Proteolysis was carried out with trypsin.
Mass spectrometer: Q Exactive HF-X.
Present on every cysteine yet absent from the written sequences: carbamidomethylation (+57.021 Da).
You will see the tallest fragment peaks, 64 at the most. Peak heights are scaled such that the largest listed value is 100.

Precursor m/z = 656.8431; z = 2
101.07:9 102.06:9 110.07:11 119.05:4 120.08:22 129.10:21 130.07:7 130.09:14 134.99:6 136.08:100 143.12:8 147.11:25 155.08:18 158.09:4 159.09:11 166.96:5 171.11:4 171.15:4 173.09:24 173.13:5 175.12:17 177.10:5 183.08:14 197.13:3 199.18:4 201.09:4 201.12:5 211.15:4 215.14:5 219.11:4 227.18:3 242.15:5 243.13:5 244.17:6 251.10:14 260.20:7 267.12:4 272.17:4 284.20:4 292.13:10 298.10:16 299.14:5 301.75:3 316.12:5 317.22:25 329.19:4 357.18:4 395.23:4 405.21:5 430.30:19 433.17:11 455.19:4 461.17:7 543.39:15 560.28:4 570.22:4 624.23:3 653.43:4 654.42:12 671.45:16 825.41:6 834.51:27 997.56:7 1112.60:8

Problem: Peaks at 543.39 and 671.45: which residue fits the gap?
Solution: Spacing 128.06 -> glutamine (Q), residue mass 128.06.

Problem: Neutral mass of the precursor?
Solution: Neutral mass: 1311.672 Da; formula: (m/z − 1.00728) × 2.

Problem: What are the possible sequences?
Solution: EADYYQLLGLK, 99%

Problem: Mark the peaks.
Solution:
101.07  Imm-Q
102.06  a1
129.10  y1-H2O
130.09  y1-NH3
136.08  Imm-Y
143.12  internal LG-CO
147.11  y1
171.11  internal LG
173.09  a2
183.08  b2-H2O
199.18  internal LL-CO
201.09  b2
227.18  internal LL
242.15  internal QL
260.20  y2
284.20  internal LLG
292.13  internal YQ
298.10  b3-H2O
316.12  b3
317.22  y3
405.21  internal YQL
430.30  y4
455.19  internal YYQ
461.17  b4-H2O
543.39  y5
570.22  internal DYYQ
624.23  b5-H2O
654.42  y6-NH3
671.45  y6
834.51  y7
1112.60  y9

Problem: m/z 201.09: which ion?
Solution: It is b2 at m/z 201.09: the first 2 residues (EA), charge 1+.

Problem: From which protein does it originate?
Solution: FH protein interacting protein FIP2 (FIP2, Q9SE95), residues 90 to 100; the same sequence is also encoded elsewhere (other genes: 2).

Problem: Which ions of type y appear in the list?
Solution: y1, y2, y3, y4, y5, y6, y7 and y9.